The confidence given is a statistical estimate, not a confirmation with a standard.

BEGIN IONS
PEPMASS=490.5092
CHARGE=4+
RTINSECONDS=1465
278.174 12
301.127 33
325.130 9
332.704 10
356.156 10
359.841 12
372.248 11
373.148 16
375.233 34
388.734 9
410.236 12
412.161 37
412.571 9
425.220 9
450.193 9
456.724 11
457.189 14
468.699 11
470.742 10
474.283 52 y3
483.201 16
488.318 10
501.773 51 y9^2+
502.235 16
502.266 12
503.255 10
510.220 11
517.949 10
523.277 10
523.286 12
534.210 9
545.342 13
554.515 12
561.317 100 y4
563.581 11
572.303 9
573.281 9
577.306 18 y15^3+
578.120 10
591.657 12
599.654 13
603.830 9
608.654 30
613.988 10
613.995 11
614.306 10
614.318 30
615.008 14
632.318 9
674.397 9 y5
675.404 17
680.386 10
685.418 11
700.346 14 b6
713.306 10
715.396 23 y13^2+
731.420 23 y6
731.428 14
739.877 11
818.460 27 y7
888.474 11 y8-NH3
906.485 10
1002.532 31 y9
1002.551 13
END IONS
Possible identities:
1. TQYHAVEKPSSGLSIRW: 99%
Modifications: none | Elemental formula: C88H135N25O26 | Mass error: +3.4 ppm | Explained intensity: 34% | Bond coverage: 9 of 16 | From protein: Cytosolic iron-sulfur assembly component 3 (Ciao3, Q7TMW6) | Location: 460-476 | Taxon: Mus musculus | Neutral mass: 1958.008 Da | Residues the ladder does not order: T1-Q2, Y3-H4, A5-V6, E7-K8, P9-S10, I15-W17

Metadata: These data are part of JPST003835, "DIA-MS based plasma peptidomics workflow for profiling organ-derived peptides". Material from Mus musculus was analysed. Sample details: material: pancreas; extract: endogenous peptide extract. Sample preparation did not include digestion with a protease. The data come from timsTOF HT.